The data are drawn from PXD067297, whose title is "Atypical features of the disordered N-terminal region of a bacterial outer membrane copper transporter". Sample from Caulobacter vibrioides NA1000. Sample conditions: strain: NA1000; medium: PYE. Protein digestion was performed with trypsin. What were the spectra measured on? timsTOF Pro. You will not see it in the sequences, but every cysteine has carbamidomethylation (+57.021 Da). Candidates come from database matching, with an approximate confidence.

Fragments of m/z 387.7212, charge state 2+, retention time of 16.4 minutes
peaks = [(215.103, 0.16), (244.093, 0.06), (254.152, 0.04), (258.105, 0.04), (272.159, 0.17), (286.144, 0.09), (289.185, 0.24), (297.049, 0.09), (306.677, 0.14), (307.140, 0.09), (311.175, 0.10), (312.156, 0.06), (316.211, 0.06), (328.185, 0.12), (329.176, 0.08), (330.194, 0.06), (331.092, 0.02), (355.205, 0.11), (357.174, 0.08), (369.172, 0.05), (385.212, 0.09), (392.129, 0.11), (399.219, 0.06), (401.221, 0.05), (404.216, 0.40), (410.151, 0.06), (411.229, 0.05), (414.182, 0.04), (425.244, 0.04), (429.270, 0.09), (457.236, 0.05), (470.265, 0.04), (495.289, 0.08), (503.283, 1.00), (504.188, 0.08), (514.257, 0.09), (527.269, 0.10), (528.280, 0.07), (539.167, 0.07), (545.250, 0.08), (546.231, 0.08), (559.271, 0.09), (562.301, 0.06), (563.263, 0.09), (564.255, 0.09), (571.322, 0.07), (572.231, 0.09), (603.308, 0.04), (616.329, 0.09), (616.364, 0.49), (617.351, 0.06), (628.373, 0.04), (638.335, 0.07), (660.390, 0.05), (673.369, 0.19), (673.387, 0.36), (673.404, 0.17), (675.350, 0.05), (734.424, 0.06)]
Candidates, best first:
1. TGLVDAAK (confidence 0.99)
Modified residues: none; Calculated mass: 773.4283 Da; Explained intensity: 43%; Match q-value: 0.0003; Neutral mass: 773.428 Da; Residues whose order the peaks leave open: A6-K8
Peak assignments: 289.185: y3, 404.216: y4, 503.283: y5, 616.364: y6, 673.387: y7, 272.159: b3, 254.152: b3-H2O, 328.185: internal LVD, 357.174: internal VDAA